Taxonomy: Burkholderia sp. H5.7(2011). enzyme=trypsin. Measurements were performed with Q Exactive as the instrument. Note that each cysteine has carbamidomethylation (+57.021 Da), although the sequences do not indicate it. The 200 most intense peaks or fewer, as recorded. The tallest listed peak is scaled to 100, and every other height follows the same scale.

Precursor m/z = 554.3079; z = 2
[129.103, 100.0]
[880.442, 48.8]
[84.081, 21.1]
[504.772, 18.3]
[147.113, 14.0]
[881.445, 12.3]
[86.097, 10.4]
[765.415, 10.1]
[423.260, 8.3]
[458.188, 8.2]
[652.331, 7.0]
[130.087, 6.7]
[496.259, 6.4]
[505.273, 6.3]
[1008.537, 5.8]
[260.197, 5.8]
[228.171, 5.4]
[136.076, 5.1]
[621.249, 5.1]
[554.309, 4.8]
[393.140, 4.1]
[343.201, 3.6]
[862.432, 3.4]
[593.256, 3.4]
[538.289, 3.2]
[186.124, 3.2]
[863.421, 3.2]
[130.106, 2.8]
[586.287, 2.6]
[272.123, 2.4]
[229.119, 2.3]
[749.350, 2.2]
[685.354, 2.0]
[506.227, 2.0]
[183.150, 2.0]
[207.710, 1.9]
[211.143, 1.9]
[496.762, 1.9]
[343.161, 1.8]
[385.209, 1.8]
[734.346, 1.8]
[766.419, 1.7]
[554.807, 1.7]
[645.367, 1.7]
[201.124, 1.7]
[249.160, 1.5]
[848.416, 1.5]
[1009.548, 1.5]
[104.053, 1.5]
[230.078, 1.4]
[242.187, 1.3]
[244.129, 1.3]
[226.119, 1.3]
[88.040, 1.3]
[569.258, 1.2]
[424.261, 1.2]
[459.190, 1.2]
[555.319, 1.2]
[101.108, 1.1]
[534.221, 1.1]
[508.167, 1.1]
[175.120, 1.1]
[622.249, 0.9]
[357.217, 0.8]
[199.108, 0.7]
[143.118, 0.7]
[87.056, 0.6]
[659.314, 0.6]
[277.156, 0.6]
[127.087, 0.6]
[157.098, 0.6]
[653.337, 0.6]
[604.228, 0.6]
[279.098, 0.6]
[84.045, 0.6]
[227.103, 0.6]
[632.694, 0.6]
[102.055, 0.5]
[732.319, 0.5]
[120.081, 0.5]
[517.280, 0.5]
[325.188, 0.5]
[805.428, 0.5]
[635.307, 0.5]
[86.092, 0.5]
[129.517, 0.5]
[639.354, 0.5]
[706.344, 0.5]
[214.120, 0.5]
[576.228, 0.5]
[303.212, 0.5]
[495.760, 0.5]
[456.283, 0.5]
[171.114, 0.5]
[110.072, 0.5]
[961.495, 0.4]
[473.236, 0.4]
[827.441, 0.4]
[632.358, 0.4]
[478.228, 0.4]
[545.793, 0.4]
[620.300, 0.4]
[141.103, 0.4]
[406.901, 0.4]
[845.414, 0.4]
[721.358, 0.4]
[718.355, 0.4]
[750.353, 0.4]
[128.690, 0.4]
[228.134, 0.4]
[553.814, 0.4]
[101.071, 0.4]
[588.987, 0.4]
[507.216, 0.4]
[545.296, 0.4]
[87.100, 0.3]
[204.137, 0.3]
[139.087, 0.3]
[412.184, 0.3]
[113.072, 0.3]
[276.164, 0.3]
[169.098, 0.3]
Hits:
* VKDINDYLK (confidence 0.99)
Molecular formula: C50H82N12O16
Monoisotopic mass: 1106.5972 Da
Explained intensity: 86%
Cleavages seen: 8 of 8
Observed mass: 1106.601 Da
Explained peaks: [(129.103, "y1-H2O"), (880.442, "y7"), (84.081, "imm. K-NH3"), (504.772, "y8(2+)"), (147.113, "y1"), (881.445, "y7 13C"), (86.097, "imm. L/I"), (765.415, "y6"), (423.260, "y3"), (458.188, "internal DIND"), (652.331, "y5"), (130.087, "y1-NH3"), (496.259, "y8-NH3(2+)"), (505.273, "y8(2+) 13C"), (1008.537, "y8"), (260.197, "y2"), (228.171, "b2"), (136.076, "imm. Y"), (554.309, "prec(2+)"), (393.140, "internal NDY"), (343.201, "b3"), (862.432, "y7-H2O"), (538.289, "y4"), (863.421, "y7-NH3"), (130.106, "y1-H2O 13C"), (229.119, "internal DI"), (685.354, "b6"), (506.227, "internal INDY"), (211.143, "b2-NH3"), (496.762, "y8-NH3(2+) 13C"), (343.161, "internal DIN"), (766.419, "y6 13C"), (554.807, "prec(2+) 13C"), (201.124, "internal DI-CO"), (848.416, "b7"), (1009.548, "y8 13C"), (230.078, "internal ND"), (242.187, "y2-H2O"), (244.129, "internal KD"), (88.040, "imm. D"), (424.261, "y3 13C"), (459.190, "internal DIND 13C"), (101.108, "imm. K"), (87.056, "imm. N"), (277.156, "b5-NH3(2+)"), (653.337, "y5 13C"), (279.098, "internal DY"), (325.188, "b3-H2O"), (635.307, "y5-NH3"), (456.283, "b4"), (961.495, "b8"), (545.793, "prec-NH3(2+)"), (228.134, "internal IN"), (545.296, "prec-H2O(2+)"), (87.100, "imm. L/I 13C")]